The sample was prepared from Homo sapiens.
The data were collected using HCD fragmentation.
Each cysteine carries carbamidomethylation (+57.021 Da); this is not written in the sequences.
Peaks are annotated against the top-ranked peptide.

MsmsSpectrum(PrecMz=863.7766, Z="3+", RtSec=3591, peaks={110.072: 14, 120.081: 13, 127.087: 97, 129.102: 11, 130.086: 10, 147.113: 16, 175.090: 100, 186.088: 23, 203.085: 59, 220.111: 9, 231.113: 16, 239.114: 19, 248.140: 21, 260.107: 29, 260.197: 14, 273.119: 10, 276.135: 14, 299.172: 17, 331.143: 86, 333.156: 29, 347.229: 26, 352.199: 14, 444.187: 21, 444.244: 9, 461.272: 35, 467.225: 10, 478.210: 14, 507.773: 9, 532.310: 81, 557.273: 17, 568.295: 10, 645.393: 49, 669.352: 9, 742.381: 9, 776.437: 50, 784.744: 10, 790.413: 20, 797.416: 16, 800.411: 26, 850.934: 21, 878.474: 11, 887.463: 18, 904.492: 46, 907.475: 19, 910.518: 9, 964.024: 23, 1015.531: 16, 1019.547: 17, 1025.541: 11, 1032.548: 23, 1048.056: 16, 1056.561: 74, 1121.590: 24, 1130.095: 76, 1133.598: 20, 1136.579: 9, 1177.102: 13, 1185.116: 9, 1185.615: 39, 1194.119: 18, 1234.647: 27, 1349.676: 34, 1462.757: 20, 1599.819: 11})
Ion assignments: {"147.113": "y1", "260.197": "y2", "347.229": "y3", "461.272": "y4", "532.310": "y5", "645.393": "y6", "776.437": "y7", "904.492": "y8", "1032.548": "y9", "1133.598": "y10", "1234.647": "y11", "1349.676": "y12", "1462.757": "y13", "1599.819": "y14", "800.411": "y14^2", "850.934": "y15^2", "907.475": "y16^2", "964.024": "y17^2", "1056.561": "y19^2", "1130.095": "y20^2", "1194.119": "y21^2", "203.085": "b2", "331.143": "b3", "478.210": "b4", "129.102": "y1-H2O", "130.086": "y1-NH3", "444.244": "y4-NH3", "887.463": "y8-NH3", "1015.531": "y9-NH3", "507.773": "y9-H2O^2", "1048.056": "y19-NH3^2", "1121.590": "y20-NH3^2", "1185.116": "y21-H2O^2", "1185.615": "y21-NH3^2", "175.090": "a2", "186.088": "int. GQ", "239.114": "int. TH", "248.140": "int. QF-CO", "260.107": "int. MQ", "273.119": "int. ANS", "276.135": "int. QF", "299.172": "int. GQL", "333.156": "int. QFG", "352.199": "int. LTH", "467.225": "int. THLD", "110.072": "immonium H", "120.081": "immonium F"}
Candidate: AMQFGQLLTHLDTTQQMIANSLK (very high, 99%)
Modifications: none
Chemical formula: C112H185N31O35S2
Theoretical neutral mass: 2588.3091 Da
Mass error: -0.4 ppm
Explained intensity: 81%
Bonds covered: 20 of 22
From protein: Dynactin subunit 2 (DCTN2, Q13561)
Protein positions: 343-365
Organism: Homo sapiens
Observed mass: 2588.308 Da
Residues the ladder does not order: A1-M2, G5-Q6